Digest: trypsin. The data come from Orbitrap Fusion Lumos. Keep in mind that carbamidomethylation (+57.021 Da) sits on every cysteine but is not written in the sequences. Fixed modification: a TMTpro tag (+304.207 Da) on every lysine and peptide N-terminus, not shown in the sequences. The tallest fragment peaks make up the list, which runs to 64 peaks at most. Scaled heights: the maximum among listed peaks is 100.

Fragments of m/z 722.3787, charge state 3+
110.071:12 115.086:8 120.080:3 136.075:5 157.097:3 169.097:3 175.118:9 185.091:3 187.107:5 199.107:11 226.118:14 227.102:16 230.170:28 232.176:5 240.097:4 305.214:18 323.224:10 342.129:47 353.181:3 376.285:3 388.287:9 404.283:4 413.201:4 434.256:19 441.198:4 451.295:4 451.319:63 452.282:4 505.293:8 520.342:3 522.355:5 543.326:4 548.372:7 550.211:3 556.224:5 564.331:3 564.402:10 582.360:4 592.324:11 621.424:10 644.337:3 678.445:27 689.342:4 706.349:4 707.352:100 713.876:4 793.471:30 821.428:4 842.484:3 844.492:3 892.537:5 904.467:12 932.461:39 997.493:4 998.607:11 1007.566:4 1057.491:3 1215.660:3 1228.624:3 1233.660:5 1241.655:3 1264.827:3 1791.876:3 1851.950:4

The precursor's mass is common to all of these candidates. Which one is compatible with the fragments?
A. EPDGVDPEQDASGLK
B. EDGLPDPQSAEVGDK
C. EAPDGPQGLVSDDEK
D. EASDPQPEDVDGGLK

D, EASDPQPEDVDGGLK. Ion matches (b and y): 4 for A, 2 for B, 3 for C and 13 for D.

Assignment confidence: 99%
Peak annotations:
199.107  int(PE-CO)
226.118  int(PQ)
227.102  int(PE)
305.214  whole tag
342.129  int(PED)
434.256  b1
441.198  int(PEDV)
451.319  y1
505.293  b2
556.224  int(PEDVD)
564.331  a3
564.402  y2
592.324  b3
621.424  y3
678.445  y4
689.342  b4-H2O
707.352  b4
793.471  y5
892.537  y6
904.467  a6
932.461  b6
1007.566  y7
1215.660  y9-H2O
1233.660  y9